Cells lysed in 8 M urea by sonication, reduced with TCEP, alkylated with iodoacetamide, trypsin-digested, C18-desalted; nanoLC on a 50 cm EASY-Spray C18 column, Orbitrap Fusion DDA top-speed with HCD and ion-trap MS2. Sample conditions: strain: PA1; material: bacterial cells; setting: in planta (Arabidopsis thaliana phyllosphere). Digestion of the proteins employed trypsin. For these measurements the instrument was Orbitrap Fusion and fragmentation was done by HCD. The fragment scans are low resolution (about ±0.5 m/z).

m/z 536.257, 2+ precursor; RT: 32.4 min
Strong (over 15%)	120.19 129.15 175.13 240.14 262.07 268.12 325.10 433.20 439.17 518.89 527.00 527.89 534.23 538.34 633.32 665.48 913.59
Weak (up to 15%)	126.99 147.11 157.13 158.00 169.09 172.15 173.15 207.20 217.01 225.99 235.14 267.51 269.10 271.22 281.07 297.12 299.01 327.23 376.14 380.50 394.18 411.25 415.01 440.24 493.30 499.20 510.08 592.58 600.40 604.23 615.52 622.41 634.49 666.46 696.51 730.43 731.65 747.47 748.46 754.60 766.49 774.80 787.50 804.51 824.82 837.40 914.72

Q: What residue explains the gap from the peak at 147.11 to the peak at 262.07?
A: Gap 114.96: aspartate (D), residue mass 115.03.

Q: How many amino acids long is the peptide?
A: Length: 11 residues.

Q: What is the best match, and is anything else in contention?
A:
1. [Gln->pyro-Glu]-QGVGNVTGNDK - 99%

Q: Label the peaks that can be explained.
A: 129.15 (y1-H2O), 147.11 (y1), 169.09 (b2), 240.14 (a3), 262.07 (y2), 268.12 (b3), 297.12 (a4), 325.10 (b4), 376.14 (y3), 433.20 (y4), 439.17 (b5), 440.24 (b5 isotope), 527.00 (p-H2O++), 534.23 (y5), 538.34 (b6), 633.32 (y6), 634.49 (y6 isotope), 747.47 (y7), 748.46 (y7 isotope), 804.51 (y8)

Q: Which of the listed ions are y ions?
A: y1, y2, y3, y4, y5, y6, y7 and y8.

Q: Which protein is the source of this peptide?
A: CsbD family protein (BK022_12065, A0A1S1P5K7), residues 21 to 31.

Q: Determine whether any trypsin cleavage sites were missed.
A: It has none.